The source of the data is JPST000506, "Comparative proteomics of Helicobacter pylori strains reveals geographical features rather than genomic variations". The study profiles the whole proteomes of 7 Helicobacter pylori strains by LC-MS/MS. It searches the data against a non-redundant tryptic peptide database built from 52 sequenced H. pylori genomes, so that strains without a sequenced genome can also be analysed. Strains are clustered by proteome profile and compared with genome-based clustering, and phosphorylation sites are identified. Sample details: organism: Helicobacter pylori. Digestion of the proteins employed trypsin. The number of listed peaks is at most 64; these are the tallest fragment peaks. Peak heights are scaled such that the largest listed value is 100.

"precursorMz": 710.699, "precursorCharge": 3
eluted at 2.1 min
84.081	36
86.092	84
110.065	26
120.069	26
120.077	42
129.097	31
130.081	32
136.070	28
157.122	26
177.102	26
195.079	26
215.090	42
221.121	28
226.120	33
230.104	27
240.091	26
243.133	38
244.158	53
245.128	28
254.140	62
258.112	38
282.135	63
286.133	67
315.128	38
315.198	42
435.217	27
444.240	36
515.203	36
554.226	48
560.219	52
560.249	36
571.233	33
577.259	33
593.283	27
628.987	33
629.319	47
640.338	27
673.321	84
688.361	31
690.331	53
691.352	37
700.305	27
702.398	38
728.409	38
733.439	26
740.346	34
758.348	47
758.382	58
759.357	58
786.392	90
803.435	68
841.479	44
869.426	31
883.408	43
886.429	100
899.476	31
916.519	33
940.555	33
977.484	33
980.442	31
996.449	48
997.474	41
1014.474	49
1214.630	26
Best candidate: (+57.02)-QLYDLLLSIQQGEQEAPK (25%); alternatively QLYD(+57.02)LLLSIQQGEQEAPK (10%)
These differ only in where the modification sits.
Measured neutral mass: 2129.075 Da
Labelled peaks under the best match:
- 886.429: y(8)
- 786.392: b(6)-NH3
- 673.321: b(5)-NH3
- 803.435: b(6)
- 758.382: y(7)
- 1014.474: y(9)
- 315.198: y(3)
- 997.474: y(9)-NH3
- 315.128: int(QGE)
- 84.081: imm(K-NH3)
- 444.240: y(4)
- 740.346: y(7)-H2O
- 577.259: b(4)
- 916.519: b(7)
- 899.476: b(7)-NH3